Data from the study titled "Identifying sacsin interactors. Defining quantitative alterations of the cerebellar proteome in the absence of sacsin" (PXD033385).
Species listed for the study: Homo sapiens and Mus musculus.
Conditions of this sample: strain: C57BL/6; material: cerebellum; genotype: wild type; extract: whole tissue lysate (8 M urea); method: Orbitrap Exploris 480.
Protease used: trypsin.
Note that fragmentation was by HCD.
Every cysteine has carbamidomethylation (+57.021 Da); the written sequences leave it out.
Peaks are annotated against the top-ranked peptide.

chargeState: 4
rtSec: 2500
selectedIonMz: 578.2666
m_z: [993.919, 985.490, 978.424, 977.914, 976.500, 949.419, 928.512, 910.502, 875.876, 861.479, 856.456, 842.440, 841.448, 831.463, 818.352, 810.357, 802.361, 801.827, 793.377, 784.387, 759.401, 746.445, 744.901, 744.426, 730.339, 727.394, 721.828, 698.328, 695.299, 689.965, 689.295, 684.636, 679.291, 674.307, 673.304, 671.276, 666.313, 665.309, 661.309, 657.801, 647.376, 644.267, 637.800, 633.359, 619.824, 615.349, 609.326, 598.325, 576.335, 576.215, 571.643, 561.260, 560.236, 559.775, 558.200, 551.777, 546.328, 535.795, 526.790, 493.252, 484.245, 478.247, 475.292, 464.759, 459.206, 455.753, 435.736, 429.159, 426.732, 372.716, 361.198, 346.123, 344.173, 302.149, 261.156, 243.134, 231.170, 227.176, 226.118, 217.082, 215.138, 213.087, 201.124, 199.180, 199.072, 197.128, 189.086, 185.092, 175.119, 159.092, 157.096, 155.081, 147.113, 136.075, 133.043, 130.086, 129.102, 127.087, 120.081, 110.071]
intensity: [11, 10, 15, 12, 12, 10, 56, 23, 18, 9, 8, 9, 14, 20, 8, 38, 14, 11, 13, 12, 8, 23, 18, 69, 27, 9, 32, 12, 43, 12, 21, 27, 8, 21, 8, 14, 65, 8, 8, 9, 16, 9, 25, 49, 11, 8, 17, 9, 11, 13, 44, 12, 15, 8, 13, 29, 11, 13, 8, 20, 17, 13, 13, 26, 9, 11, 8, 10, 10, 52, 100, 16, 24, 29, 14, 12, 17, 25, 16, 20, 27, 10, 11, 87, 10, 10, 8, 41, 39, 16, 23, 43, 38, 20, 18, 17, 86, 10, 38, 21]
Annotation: no assignments
Best match: unidentified
Precursor neutral mass: 2309.037 Da